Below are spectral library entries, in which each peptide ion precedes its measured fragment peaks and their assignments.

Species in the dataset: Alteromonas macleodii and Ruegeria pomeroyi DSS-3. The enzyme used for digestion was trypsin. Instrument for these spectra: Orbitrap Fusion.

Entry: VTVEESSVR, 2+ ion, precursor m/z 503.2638
155.118	5	?
158.092	3	y1-NH3
159.113	2	internal SV-CO
173.128	70	a2
175.119	16	y1
183.113	27	b2-H2O
187.107	2	internal SV
201.123	53	b2
211.108	1	internal VE-H2O
229.118	13	internal VE
237.160	3	?
241.081	2	internal EE-H2O
256.129	1	?
257.160	3	y2-NH3
259.092	3	internal EE
274.187	3	y2
282.181	15	b3-H2O
286.103	1	?
312.155	1	internal TVE-H2O
328.112	2	?
330.165	3	internal TVE
344.192	2	y3-NH3
358.161	2	internal VEE
361.219	6	y3
379.124	1	?
385.172	1	?
397.134	2	?
403.207	2	y7^2
415.145	2	?
429.235	1	b4
430.237	1	y4-H2O
431.224	3	y4-NH3
448.251	32	y4
459.206	1	internal TVEE
496.205	1	?
514.213	2	?
559.283	5	y5-H2O
560.273	2	?
577.293	53	y5
670.314	1	?
688.325	12	y6-H2O
706.335	100	y6
769.385	1	?
787.392	3	y7-H2O
788.385	2	y7-NH3
805.404	95	y7
862.424	2	?
888.442	4	y8-H2O
906.451	37	y8
916.437	5	?
Conf.: high

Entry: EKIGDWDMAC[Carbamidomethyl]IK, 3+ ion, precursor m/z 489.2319
159.091	73	imm W
170.060	11	?
171.076	10	?
171.112	13	internal IG
175.119	22	?
185.164	6	?
187.086	10	?
201.123	6	?
207.113	24	?
215.049	7	?
219.079	13	internal DM-CO
222.123	10	?
226.154	6	?
232.075	33	internal AC[Carbamidomethyl]
240.134	55	b2-H2O
244.166	24	?
246.126	24	internal C[Carbamidomethyl]I-CO
247.074	10	internal DM
254.150	10	?
258.143	9	b2
260.197	33	y2
272.105	11	?
274.120	12	internal C[Carbamidomethyl]I
285.086	12	?
286.139	13	internal IGD
302.112	9	internal DW
318.111	6	internal DMA
325.222	6	?
331.197	13	?
335.208	19	?
341.123	8	?
342.179	15	?
353.217	24	b3-H2O
363.115	33	internal MAC[Carbamidomethyl]
371.231	9	b3
385.189	6	?
387.134	9	?
410.242	10	b4-H2O
412.184	8	?
420.227	42	y3
474.162	9	internal GDWD
478.142	7	internal DMAC[Carbamidomethyl]
491.264	100	y4
493.262	8	?
494.274	6	?
501.303	17	?
507.257	10	?
513.310	7	?
517.272	6	?
525.266	22	b5-H2O
527.307	11	?
560.252	15	?
587.249	8	?
616.797	23	?
622.304	62	y5
649.275	6	?
692.364	6	?
693.358	6	?
697.313	8	?
702.374	6	?
711.347	7	b6-H2O
737.330	30	y6
826.372	12	b7-H2O
844.388	9	b7
Conf.: high

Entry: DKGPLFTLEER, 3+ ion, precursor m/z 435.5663
155.081	25	internal GP
157.061	9	?
157.133	29	?
158.092	18	y1-NH3
159.092	6	?
171.113	8	?
175.119	81	y1
183.149	11	internal PL-CO
185.128	19	?
185.607	6	?
187.144	40	internal TL-CO
201.123	7	?
209.092	13	?
211.144	7	internal PL
215.139	17	internal TL
217.137	10	?
221.128	7	?
226.119	16	b2-H2O
240.170	6	?
242.150	18	?
243.133	9	internal LE
244.129	10	b2
268.165	14	internal GPL
269.125	8	?
283.140	6	b3-H2O
287.133	9	y2-NH3
288.203	8	?
294.182	6	?
300.155	6	?
301.151	11	b3
304.161	80	y2
311.171	6	?
351.239	6	?
387.278	9	?
396.262	9	internal KGPL
398.161	7	?
406.245	8	?
413.745	6	?
415.189	13	y3-H2O
416.178	8	y3-NH3
424.257	17	?
433.204	100	y3
476.251	5	?
483.295	10	a5
493.279	9	b5-H2O
494.264	10	b5-NH3
511.289	40	b5
516.317	17	?
545.347	9	?
546.287	83	y4
571.327	5	?
603.308	13	?
627.349	5	?
629.311	7	?
647.335	78	y5
657.315	6	?
658.336	14	?
686.419	79	?
741.401	10	?
757.456	61	?
759.395	7	?
776.393	27	y6-H2O
794.401	12	y6
889.479	11	y7-H2O
Conf.: high

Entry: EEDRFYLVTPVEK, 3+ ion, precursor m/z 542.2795
152.057	9	?
155.118	18	?
159.091	7	?
169.133	22	?
171.113	10	?
173.128	9	?
175.119	22	?
183.113	25	?
185.165	53	?
197.128	20	?
199.108	7	?
199.181	11	?
200.139	100	?
201.123	13	?
211.108	8	?
213.159	24	?
228.134	26	?
234.144	15	?
236.641	11	y4^2
237.123	6	?
240.134	10	?
258.145	32	y2-H2O
276.155	31	y2
280.165	9	internal VTP-H2O
288.202	6	?
298.176	8	internal VTP
301.129	6	?
326.171	23	internal PVE
375.225	12	y3
381.213	8	?
406.682	11	?
414.212	8	?
427.221	10	internal TPVE
438.235	20	?
451.267	10	?
472.277	82	y4
512.210	42	b4-H2O
530.220	7	b4
551.319	14	?
555.314	9	y5-H2O
566.291	13	?
573.324	42	y5
612.383	26	?
631.279	14	?
654.383	6	y6-H2O
659.277	43	b5-H2O
672.393	26	y6
677.288	9	b5
697.334	15	?
740.441	31	?
767.387	15	?
785.477	10	y7
794.341	17	?
812.354	11	a6
817.358	9	?
822.340	45	b6-H2O
840.353	22	b6
854.424	57	?
871.482	62	?
907.431	17	?
925.441	10	a7
935.425	27	b7-H2O
953.436	22	b7
977.494	7	?
Conf.: high

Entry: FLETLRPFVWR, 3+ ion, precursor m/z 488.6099
157.134	3	?
158.092	8	y1-NH3
159.091	21	imm W
167.082	3	?
169.133	3	?
171.112	4	?
175.105	4	?
175.119	55	y1
183.149	7	?
185.092	4	?
187.108	7	?
187.143	12	internal TL-CO
201.123	3	?
203.102	3	?
213.087	3	?
215.139	12	internal TL
217.135	7	internal PF-CO
233.165	68	a2
237.135	4	?
243.135	7	internal LE
244.165	3	?
245.129	3	internal PF
253.166	7	?
255.146	6	?
261.159	10	b2
269.161	7	?
272.172	6	?
274.186	6	?
329.191	7	?
344.169	4	y2-NH3
355.170	6	?
361.189	10	?
422.234	3	y6-NH3^2
430.231	3	?
430.286	13	?
440.263	14	?
442.277	6	?
476.234	8	?
517.272	19	?
537.316	6	?
537.814	35	y8^2
543.367	5	?
588.309	14	?
593.330	21	y9-H2O^2
599.265	3	?
599.773	4	?
602.335	100	y9^2
609.800	8	?
613.272	6	?
640.412	10	?
641.425	6	?
658.876	39	y10^2
692.369	4	?
704.387	36	y5
709.336	10	?
712.340	3	?
730.356	4	?
735.374	4	?
815.471	3	?
822.407	3	?
843.465	16	y6-NH3
956.544	4	y7-NH3
1001.563	3	?
1029.556	4	?
Conf.: high

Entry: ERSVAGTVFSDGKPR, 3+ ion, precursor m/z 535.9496
152.057	25	?
157.134	8	?
158.092	8	y1-NH3
159.076	7	internal GT
173.092	9	?
173.128	9	internal TV-CO
175.119	41	y1
183.113	7	internal TV-H2O
185.128	9	?
186.123	10	internal GK
200.104	8	?
201.087	11	?
201.123	7	internal TV
207.112	12	internal FS-CO
226.119	7	?
229.148	7	y4^2
235.106	8	internal FS
246.156	10	?
255.145	12	y2-NH3
272.172	30	y2
283.142	10	?
286.662	11	y5^2
311.172	6	?
328.179	17	?
330.177	20	y6^2
337.184	6	?
342.177	13	b7-H2O^2
351.182	7	b7^2
377.715	9	?
383.157	6	?
403.711	23	y7^2
440.262	6	y4-NH3
457.288	98	y4
461.247	16	?
472.251	9	b4
476.246	17	?
543.287	15	b5
562.298	30	?
572.314	48	y5
589.334	13	?
600.310	25	b6
641.335	7	y6-H2O
642.327	8	?
657.331	19	?
659.347	100	y6
673.363	27	a7
683.349	50	b7-H2O
690.376	13	?
701.357	70	b7
709.362	19	?
728.401	6	?
756.402	9	?
758.416	12	?
772.431	57	a8
788.403	8	y7-H2O
800.426	59	b8
806.415	91	y7
812.319	14	?
872.428	7	?
887.457	11	?
905.479	8	y8
919.501	8	a9
947.487	7	b9
959.452	7	?
Conf.: high